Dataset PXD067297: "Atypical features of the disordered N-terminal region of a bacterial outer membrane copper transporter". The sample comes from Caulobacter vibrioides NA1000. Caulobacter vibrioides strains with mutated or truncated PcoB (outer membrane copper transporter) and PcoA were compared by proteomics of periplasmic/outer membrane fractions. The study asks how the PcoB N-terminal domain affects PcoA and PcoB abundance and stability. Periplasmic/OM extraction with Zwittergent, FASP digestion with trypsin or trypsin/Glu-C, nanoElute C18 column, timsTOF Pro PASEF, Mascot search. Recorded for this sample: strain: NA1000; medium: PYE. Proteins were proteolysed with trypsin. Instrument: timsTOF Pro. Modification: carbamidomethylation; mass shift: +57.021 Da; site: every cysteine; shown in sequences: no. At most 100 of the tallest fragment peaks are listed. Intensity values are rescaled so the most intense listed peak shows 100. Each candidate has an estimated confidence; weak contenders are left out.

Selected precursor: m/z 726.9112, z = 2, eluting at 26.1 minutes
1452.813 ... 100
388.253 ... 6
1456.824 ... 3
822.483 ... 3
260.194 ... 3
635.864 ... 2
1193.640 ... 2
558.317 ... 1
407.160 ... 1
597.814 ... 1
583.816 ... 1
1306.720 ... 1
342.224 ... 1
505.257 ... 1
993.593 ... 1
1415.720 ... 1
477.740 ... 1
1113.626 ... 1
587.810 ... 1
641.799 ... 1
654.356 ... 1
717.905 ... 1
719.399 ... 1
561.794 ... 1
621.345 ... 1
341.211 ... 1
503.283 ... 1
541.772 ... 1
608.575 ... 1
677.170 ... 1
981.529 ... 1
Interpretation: VLQLRPDQDGALK (very likely, 90%)
Elemental formula: C63H109N19O20
Theoretical neutral mass: 1451.8096 Da
Intensity explained: 81%
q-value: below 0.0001
Taxon: Caulobacter vibrioides
Cleavage: one end was not made by the enzyme
Explained peaks:
- 260.194: y2
- 388.253: y4
- 503.283: y5
- 822.483: b7
- 561.794: b10++
- 1193.640: b11
- 1306.720: b12
- 981.529: y9-H2O
- 717.905: precursor-H2O++
- 1452.813: precursor